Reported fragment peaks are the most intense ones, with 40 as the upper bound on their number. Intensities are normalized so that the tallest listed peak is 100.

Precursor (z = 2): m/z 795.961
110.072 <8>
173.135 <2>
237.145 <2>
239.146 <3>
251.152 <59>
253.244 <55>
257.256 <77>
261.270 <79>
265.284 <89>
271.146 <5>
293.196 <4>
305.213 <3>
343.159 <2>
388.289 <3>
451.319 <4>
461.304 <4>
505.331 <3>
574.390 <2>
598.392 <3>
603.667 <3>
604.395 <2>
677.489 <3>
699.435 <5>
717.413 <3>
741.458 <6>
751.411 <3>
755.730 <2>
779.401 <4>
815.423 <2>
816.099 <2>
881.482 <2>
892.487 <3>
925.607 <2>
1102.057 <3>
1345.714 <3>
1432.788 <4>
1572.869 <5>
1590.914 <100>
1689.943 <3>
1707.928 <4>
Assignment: (+304.21)-C(+57.02)NSLLTFK(+304.21)
How sure: highly likely
Modified residues: a TMTpro tag on the N-terminus, carbamidomethylation on C1 and a TMTpro tag on K8; Intensity explained: 22%; Bond coverage: 5 of 7; Residues the ladder does not order: C1-S3
Annotation:
1590.914: precursor
699.435: y3
779.401: b4
451.319: y1
305.213: whole tag
751.411: a4
598.392: y2
892.487: b5
925.607: y5

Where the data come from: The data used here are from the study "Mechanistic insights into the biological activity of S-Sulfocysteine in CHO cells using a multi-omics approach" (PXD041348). organism=Cricetulus griseus. Experimental condition: run type: fraction series; strain: CHO-K1 GS; material: cells; extract: tryptic peptides, high pH reversed-phase fraction; fraction: fraction 4. Protease: trypsin. Source instrument: timsTOF Pro.